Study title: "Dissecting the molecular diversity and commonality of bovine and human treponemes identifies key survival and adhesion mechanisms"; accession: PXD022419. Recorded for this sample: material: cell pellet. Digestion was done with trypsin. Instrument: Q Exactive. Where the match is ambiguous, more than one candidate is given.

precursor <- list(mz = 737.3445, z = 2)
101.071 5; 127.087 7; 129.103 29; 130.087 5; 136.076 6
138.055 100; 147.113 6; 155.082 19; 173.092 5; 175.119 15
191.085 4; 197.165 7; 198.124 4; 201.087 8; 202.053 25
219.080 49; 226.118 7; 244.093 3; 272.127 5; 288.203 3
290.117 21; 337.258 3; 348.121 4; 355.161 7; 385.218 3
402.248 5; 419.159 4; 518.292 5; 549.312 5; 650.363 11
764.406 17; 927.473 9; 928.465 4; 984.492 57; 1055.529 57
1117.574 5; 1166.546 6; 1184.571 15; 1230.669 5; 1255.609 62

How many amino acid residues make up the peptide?
Residue count: 13.

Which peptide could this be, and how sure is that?
AM[Oxidation]AEAGYNTFNLR - very strong

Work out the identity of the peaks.
y11+ (1255.609), y8+ (984.492), y9+ (1055.529), b2+ (219.080), b3+ (290.117), b2-CH4SO+ (155.082), y6+ (764.406), y1+ (175.119), y10+ (1184.571), y5+ (650.363), y7+ (927.473), internal-AE (201.087), b3-CH4SO+ (226.118), b4-CH4SO+ (355.161), imm(Y) (136.076), y4+ (549.312), y3+ (402.248), internal-AE-CO (173.092), internal-AEA (272.127), internal-M[Oxidation]AE (348.121), b4+ (419.159), a2+ (191.085), y3-NH3+ (385.218), y2+ (288.203)